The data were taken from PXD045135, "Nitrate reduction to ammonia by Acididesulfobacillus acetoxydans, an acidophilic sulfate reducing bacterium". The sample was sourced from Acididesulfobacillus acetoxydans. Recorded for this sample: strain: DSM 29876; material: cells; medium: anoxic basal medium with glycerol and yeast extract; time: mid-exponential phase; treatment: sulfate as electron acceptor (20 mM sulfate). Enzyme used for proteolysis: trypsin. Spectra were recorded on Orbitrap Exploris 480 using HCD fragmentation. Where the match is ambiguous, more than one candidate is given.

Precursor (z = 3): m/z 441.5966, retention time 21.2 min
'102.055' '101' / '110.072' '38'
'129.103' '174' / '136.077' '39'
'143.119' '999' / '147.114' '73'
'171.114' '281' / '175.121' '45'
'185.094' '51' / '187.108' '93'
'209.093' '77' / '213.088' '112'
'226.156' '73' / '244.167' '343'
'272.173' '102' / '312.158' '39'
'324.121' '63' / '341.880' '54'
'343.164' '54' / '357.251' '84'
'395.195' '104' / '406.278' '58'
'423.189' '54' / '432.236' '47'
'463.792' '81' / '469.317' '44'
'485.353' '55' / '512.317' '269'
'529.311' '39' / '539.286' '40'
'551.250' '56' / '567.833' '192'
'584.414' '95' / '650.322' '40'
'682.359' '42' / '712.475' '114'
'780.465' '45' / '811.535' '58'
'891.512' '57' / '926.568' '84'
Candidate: GIEPDVQVKLPK, 99%
Modified residues: none | Error: +5.6 ppm | Explained intensity: 79% | Taxon: Acididesulfobacillus acetoxydans | Precursor neutral mass: 1321.768 Da | Order not shown by the fragments: G1-I2
Peak annotations: [(147.11, "y1+"), (244.17, "y2+"), (357.25, "y3+"), (485.35, "y4+"), (584.41, "y5+"), (712.48, "y6+"), (811.54, "y7+"), (406.28, "y7++"), (926.57, "y8+"), (463.79, "y8++"), (512.32, "y9++"), (341.88, "y9+++"), (171.11, "b2+"), (129.10, "y1-H2O+"), (226.16, "y2-H2O+"), (567.83, "y10-H2O++"), (143.12, "a2+"), (185.09, "int(PD-CO)"), (213.09, "int(PD)"), (312.16, "int(PDV)"), (343.16, "int(DVQ)"), (469.32, "int(QVKL)"), (539.29, "int(PDVQV)"), (102.06, "imm(E)")]